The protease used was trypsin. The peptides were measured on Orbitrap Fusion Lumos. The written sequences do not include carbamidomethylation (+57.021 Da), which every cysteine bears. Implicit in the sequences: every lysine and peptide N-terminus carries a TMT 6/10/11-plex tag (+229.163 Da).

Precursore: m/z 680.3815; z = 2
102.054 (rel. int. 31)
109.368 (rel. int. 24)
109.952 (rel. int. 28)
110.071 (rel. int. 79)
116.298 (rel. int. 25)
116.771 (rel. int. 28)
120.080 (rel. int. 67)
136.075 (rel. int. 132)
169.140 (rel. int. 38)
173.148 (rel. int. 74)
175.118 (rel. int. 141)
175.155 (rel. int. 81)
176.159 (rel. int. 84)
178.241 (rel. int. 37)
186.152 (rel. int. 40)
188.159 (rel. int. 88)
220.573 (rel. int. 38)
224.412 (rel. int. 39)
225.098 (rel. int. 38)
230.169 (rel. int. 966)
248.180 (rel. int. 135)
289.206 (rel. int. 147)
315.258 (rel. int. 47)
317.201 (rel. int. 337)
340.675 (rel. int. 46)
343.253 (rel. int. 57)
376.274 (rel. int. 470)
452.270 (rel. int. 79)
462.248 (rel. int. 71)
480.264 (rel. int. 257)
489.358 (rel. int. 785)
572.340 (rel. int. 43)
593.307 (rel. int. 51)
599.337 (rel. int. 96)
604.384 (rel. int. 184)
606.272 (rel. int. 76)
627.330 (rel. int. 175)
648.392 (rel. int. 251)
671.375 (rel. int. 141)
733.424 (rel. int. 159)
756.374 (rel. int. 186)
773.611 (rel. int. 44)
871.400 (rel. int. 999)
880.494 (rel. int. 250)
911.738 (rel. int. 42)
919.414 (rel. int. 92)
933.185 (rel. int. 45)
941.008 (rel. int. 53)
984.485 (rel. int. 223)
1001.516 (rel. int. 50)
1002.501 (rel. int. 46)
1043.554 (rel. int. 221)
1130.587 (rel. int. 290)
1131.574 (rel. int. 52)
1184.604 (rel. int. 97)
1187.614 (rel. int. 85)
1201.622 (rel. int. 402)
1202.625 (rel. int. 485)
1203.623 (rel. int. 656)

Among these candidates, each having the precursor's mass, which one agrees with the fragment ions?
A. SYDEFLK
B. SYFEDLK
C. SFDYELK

It is B, SYFEDLK.

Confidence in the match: 99%
Explained peaks:
E immonium	102.05
F immonium	120.08
Y immonium	136.08
tag ion	230.17
a1	289.21
b1	317.20
y1	376.27
a2	452.27
b2	480.26
y2	489.36
a3	599.34
y3	604.38
b3	627.33
prec-H2O++	671.38
y4	733.42
b4	756.37
b5	871.40
y5	880.49
b6	984.49
y6	1043.55